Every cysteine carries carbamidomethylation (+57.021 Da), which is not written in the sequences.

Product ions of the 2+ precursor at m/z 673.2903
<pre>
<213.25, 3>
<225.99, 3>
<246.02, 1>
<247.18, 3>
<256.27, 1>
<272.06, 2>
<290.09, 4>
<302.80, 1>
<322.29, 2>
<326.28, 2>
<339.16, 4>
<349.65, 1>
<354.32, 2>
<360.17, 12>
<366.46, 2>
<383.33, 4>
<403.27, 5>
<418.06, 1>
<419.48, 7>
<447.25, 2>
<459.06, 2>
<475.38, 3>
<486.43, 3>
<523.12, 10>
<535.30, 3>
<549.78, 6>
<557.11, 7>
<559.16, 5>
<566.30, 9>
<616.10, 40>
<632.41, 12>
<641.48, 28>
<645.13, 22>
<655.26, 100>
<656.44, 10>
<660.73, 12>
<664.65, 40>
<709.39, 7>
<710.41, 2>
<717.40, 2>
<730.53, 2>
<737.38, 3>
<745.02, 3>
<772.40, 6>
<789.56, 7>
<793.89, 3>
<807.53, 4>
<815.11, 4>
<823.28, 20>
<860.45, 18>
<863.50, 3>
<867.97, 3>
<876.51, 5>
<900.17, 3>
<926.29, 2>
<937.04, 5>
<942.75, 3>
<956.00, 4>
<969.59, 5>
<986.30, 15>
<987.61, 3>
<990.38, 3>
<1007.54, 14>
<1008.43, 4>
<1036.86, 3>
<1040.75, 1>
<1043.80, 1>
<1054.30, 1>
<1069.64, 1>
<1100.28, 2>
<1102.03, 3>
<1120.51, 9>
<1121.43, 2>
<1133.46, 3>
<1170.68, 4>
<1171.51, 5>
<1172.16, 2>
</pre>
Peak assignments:
290.09 → y(2)
403.27 → y(3)
566.30 → y(4)
709.39 → y(5)
823.28 → y(6)
986.30 → y(7)
1133.46 → y(8)
616.10 → y(9)²⁺
213.25 → b(2)
360.17 → b(3)
523.12 → b(4)
1171.51 → b(9)
272.06 → y(2)-H2O
664.65 → precursor-H2O²⁺
710.41 → y(5) M+1
Assignment: DPM(ox)YNE(me)YLDR (0.90)
Calculated mass: 1344.5656 Da | Mass error: +0.3 ppm | Intensity explained: 31% | Cleavages seen: 9 of 9 | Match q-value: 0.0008 | Protein: Golgi to ER traffic protein 4 homolog (GET4, Q7L5D6) | Location: 269-278 | Protein's organism: Homo sapiens

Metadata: The material is from Homo sapiens. Proteolytic enzyme: trypsin. Fragment masses are of low resolution, good to about 0.5 m/z.